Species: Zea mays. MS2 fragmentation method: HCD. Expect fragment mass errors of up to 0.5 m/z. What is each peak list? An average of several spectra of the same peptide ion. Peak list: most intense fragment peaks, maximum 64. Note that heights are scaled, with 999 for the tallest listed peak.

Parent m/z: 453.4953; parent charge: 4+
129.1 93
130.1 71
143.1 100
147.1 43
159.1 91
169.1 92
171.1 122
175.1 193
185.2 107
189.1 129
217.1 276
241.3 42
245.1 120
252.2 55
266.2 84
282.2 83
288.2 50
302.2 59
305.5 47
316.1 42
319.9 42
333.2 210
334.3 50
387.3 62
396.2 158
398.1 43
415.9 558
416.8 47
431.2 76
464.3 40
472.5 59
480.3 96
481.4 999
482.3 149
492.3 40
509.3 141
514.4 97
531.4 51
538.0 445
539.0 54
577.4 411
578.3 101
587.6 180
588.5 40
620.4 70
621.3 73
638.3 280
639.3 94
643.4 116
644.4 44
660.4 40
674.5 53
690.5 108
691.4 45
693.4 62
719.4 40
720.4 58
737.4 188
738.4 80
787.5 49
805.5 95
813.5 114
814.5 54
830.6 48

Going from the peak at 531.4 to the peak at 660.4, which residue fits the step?
The residue mass of glutamate (E) is 129.0, which matches the gap of 129.0.

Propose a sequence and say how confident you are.
SGHNLEVIMGLESIRR
Certainty: secure
Close rivals: -

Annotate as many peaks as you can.
175.1,y1
531.4,y4
266.2,y4²⁺
660.4,y5
387.3,y6²⁺
830.6,y7
415.9,y7²⁺
481.4,y8²⁺
538.0,y9²⁺
587.6,y10²⁺
282.2,b3
396.2,b4
509.3,b5
638.3,b6
737.4,b7
813.5,y7-NH3
492.3,b5-NH3
621.3,b6-NH3
719.4,b7-H2O
720.4,b7-NH3
639.3,b6 iso1
738.4,b7 iso1
814.5,y7-NH3 iso1

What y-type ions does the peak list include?
y1, y4, y5, y6, y7, y8, y9 and y10.

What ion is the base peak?
Identity of m/z 481.4: y8²⁺ - the last 8 residues (MGLESIRR), charge 2+.

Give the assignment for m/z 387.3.
The annotation at m/z 387.3 is y6²⁺, which stands for the last 6 residues (LESIRR), charge 2+.

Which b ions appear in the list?
b3, b4, b5, b6 and b7.